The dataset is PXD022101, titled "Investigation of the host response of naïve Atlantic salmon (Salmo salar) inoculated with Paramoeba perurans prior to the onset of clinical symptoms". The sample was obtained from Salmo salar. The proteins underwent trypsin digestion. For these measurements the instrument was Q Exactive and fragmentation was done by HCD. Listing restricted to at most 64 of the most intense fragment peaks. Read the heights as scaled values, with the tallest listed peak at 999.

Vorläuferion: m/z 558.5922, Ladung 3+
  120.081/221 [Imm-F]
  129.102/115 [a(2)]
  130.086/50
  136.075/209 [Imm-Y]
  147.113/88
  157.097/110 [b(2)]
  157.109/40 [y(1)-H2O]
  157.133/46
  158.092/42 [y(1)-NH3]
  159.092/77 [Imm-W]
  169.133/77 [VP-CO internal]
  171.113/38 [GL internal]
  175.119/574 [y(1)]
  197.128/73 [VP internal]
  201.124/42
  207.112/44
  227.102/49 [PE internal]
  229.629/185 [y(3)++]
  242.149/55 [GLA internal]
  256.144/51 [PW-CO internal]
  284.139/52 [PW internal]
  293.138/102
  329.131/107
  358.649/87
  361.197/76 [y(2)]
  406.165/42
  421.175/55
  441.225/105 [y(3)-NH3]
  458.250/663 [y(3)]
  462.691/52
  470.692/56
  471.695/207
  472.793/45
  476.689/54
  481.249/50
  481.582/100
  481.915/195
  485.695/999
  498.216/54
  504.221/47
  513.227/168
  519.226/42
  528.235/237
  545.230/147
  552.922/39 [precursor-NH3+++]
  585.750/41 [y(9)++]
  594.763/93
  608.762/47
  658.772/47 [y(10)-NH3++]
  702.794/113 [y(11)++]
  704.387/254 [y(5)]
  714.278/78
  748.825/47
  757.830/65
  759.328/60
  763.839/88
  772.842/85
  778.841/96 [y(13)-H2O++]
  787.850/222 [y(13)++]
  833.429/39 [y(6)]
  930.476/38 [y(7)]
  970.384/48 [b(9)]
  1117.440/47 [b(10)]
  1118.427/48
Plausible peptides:
1) VGLAYDSPEFVPWR + a calcium ion in place of two protons (+37.947 Da) (site open) (probable, 90%)
From protein: Lipocalin-15 (lcn15, A0A1S3PHD4) | Taxon: Salmo salar | Precursor neutral mass: 1672.755 Da